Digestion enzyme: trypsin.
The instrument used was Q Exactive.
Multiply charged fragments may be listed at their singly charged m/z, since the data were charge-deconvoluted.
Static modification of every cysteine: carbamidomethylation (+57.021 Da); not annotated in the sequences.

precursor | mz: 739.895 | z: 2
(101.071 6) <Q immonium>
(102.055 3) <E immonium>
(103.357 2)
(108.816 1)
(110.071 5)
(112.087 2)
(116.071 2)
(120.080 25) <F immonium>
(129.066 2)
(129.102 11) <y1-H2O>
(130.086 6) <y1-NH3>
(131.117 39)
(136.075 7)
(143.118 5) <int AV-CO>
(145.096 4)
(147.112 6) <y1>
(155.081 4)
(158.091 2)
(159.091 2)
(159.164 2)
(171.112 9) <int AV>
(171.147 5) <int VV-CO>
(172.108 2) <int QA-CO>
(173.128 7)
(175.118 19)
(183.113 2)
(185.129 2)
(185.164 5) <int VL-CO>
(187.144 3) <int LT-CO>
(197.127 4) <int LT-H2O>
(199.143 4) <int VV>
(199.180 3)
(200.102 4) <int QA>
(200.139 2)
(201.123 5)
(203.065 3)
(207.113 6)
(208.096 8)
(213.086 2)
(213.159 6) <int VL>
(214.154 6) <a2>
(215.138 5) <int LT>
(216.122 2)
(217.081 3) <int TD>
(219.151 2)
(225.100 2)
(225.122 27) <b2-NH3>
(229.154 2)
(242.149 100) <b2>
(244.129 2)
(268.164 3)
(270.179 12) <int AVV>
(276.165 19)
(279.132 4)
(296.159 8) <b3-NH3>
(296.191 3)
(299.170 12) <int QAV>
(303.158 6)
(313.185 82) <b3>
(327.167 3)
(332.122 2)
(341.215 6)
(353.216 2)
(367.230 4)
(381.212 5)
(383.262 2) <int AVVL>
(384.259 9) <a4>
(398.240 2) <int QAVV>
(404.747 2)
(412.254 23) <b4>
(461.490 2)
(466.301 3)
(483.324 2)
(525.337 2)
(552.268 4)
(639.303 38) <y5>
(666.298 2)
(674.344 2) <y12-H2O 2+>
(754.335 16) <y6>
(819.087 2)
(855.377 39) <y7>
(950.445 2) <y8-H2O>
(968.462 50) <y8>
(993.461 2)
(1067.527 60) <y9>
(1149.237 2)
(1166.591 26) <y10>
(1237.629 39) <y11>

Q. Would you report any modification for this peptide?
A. None to report.

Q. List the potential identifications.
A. LQAVVLTDDFETK (fairly high, 90%)

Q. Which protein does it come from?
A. Translation initiation factor eIF2B subunit epsilon (DASC09_042940, A0AAV5QQE3, Saccharomycopsis crataegensis), residues 19 to 31.

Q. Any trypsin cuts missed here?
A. The peptide contains none.

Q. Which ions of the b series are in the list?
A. b2, b3 and b4.

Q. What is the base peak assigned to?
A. Peak at m/z 242.149, assigned b2: the first 2 residues (LQ), charge 1+.